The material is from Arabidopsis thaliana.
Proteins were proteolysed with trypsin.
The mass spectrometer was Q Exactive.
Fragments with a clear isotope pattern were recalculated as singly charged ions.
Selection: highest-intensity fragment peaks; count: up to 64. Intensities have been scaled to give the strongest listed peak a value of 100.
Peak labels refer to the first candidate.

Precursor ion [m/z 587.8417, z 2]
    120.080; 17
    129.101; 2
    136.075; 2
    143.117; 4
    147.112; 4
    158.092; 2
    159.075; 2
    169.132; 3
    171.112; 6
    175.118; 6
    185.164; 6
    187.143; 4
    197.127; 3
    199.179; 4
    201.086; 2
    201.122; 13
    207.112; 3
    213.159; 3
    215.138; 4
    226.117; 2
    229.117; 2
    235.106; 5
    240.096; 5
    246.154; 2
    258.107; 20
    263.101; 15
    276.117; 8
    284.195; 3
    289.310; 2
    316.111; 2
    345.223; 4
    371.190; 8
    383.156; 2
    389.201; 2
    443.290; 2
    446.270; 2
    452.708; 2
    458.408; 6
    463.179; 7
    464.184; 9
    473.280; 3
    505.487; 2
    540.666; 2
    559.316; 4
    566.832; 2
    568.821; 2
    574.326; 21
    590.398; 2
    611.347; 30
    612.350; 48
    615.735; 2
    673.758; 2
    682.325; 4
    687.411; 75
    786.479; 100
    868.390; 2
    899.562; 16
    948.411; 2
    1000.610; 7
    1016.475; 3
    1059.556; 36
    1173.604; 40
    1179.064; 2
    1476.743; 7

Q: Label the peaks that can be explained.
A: 143.117 (int(GL-CO)), 158.092 (y1-NH3), 159.075 (int(TG)), 171.112 (int(GL)), 175.118 (y1), 185.164 (int(IV-CO)), 187.143 (int(TI-CO)), 197.127 (int(TI-H2O)), 213.159 (int(IV)), 215.138 (int(TI)), 258.107 (b3-H2O), 276.117 (b3), 345.223 (y3), 371.190 (b4-H2O), 389.201 (b4), 446.270 (y4), 574.326 (y5), 687.411 (y6), 786.479 (y7), 899.562 (y8), 1000.610 (y9)

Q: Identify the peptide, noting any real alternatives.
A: SSTIVLQTGLR (prob. 99%)

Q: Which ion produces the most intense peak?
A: The peak at m/z 786.479 is the ion y7, which here means the last 7 residues (VLQTGLR), charge 1+.

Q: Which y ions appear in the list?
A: y1, y3, y4, y5, y6, y7, y8 and y9.